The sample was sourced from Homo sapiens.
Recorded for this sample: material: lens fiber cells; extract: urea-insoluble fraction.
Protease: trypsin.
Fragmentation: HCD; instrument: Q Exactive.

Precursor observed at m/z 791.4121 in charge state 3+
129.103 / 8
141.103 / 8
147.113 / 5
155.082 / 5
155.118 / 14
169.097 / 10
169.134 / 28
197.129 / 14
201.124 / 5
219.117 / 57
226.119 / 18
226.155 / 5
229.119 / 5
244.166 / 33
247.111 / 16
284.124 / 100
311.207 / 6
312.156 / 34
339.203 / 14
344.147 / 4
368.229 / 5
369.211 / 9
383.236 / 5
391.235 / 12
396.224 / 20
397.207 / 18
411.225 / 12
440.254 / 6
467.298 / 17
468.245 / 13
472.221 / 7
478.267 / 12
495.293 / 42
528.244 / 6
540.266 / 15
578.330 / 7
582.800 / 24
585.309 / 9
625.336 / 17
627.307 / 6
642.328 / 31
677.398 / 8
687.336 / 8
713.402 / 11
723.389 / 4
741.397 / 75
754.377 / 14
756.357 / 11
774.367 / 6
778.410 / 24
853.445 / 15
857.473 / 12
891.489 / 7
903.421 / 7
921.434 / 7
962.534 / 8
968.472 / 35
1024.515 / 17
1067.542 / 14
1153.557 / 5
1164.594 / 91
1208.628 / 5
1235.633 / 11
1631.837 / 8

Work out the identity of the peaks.
y1 147.11, y2 244.17, y3 391.24, y4 478.27, y5 625.34, y6 754.38, y7 853.45, y8 968.47, y9 1067.54, y10 1164.59, y10(2+) 582.80, y11 1235.63, y15 1631.84, b2 247.11, b5 472.22, b6 585.31, b7 642.33, b8 741.40, b11 1024.52, b13 1208.63, y1-H2O 129.10, y2-H2O 226.16, b7-CH4SO 578.33, b8-CH4SO 677.40, b8-H2O 723.39, a2 219.12, a8 713.40, int(PA-CO) 141.10, int(PG) 155.08, int(PA) 169.10, int(VP-CO) 169.13, int(VP) 197.13, int(DL-CO) 201.12, int(PGA) 226.12, int(DL) 229.12, int(PAD) 284.12, int(PVD) 312.16, int(PGAL) 339.20, int(DVE) 344.15, int(PGALG) 396.22, int(PADL) 397.21, int(PVDV) 411.23, int(PADLA) 468.25, int(PGALGV) 495.29, int(PVDVE) 540.27, int(PVDVEF) 687.34

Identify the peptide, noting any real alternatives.
M[+15.9949]VPGALGVPADLAPVDVEFSFPK [99%]

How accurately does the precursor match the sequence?
Against the calculated m/z of 791.4117, the error is +0.5 ppm.

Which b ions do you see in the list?
b2, b5, b6, b7, b8, b11 and b13.